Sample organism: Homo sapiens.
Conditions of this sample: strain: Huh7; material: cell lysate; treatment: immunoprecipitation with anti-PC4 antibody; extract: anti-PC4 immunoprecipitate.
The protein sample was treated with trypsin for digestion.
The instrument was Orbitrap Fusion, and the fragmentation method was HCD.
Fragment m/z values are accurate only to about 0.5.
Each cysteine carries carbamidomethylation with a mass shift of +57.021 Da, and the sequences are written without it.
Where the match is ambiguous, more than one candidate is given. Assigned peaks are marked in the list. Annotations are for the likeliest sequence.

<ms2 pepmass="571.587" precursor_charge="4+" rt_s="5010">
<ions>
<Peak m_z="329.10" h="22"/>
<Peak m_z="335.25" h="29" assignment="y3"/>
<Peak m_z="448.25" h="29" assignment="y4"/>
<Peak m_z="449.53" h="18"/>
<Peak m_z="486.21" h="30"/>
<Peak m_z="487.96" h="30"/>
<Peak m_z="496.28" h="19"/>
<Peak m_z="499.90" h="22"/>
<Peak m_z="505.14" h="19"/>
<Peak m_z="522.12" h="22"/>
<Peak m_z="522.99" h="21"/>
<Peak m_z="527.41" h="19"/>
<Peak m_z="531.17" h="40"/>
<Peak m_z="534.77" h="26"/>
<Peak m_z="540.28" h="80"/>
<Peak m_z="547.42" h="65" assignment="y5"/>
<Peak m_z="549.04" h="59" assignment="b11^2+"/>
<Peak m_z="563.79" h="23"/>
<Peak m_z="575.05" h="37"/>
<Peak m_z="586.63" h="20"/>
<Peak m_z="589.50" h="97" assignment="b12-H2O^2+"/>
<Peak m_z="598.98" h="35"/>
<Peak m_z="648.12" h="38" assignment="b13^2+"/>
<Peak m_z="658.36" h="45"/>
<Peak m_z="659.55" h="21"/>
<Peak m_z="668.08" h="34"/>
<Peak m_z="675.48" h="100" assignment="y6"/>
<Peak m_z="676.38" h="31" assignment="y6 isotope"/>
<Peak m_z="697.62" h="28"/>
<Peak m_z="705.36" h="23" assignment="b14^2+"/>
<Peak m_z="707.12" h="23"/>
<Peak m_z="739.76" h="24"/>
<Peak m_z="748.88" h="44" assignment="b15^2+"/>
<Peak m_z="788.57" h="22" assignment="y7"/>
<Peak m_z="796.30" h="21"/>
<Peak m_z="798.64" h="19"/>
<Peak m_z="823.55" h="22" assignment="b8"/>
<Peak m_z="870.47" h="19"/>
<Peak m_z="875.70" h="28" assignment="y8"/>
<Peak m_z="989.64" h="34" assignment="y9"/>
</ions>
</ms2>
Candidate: KVAKVEPAVSSVVNSIQVLTSK [90%]
PTMs: none
Chemical formula: C101H179N27O32
Matched intensity: 46%
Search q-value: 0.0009
Protein match: Ribosome-binding protein 1 (RRBP1, Q9P2E9)
Position in protein: 145-166
Taxon: Homo sapiens
Precursor neutral mass: 2282.319 Da
Residues whose order the peaks leave open: K1-A8, V9-S11, T20-K22